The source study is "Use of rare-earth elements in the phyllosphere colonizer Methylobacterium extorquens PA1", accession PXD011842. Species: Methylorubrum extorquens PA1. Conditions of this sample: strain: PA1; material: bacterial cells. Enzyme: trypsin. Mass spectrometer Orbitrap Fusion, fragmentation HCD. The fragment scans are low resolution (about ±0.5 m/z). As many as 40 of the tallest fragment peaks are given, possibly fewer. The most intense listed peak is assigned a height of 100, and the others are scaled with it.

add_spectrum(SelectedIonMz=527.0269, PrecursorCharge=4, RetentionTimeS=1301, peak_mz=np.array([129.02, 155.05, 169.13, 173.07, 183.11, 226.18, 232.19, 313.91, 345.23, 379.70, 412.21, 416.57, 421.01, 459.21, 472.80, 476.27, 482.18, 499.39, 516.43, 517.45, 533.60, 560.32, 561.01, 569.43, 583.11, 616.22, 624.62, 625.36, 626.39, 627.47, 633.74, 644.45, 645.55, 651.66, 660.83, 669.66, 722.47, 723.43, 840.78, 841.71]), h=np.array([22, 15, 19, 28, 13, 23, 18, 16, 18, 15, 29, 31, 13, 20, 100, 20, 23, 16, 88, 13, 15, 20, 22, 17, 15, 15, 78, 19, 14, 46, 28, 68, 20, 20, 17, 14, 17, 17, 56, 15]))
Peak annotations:
232.19  y2
345.23  y3
459.21  y4
516.43  y5
644.45  y6
421.01  y8^2
840.78  y15^2
722.47  b7
569.43  b10^2
633.74  b11^2
183.11  b2-H2O
624.62  b11-H2O^2
173.07  a2 or y3^2
517.45  y5 M+1
645.55  y6 M+1
Plausible peptides:
  EAPKPAKDYHQPVQGNLGR 0.99
Modifications: none
Elemental formula: C92H145N29O28
Mass error: -1.4 ppm
From protein: Catalase (katA, A0A1S1NVM4)
Position in protein: 405-423
Taxon: Methylorubrum extorquens
Observed mass: 2104.078 Da